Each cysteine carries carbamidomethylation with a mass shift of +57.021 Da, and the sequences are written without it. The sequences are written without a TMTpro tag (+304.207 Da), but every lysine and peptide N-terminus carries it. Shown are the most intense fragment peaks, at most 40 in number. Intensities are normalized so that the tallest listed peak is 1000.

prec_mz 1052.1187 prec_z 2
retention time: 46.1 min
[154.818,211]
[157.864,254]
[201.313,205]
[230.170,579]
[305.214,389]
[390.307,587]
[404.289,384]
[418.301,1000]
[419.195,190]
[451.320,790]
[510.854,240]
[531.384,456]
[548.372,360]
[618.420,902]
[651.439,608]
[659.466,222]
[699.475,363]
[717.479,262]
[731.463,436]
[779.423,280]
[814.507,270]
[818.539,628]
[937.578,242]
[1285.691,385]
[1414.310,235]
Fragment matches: y1 +K 451.320, y3 +SI 651.439, y4 +Y 814.507, y9 1285.691, b1 +L 418.301, b2 +L 531.384, b3 +S 618.420, b4 +V 717.479, b5 +T 818.539, b4-H2O 699.475, a1 390.307, cleaved tag 305.214
Rank 1: LLSVTPTSEGYSIK
ID confidence: 99%
Modifications: only the fixed ones; Elemental formula: C83[13C]14H161N17[15N]4O29; Theoretical neutral mass: 2102.2120 Da; Bonds covered: 8 of 13; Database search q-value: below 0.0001; Protein: Adipose-secreted signaling protein (Adissp, Q9D1K7); Protein's organism: Mus musculus; Order not shown by the fragments: P6-G10, S12-I13

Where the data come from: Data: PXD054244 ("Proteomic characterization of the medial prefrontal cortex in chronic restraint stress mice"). Species: Mus musculus. Digestion enzyme: trypsin. The peptides were measured on Orbitrap Fusion Lumos.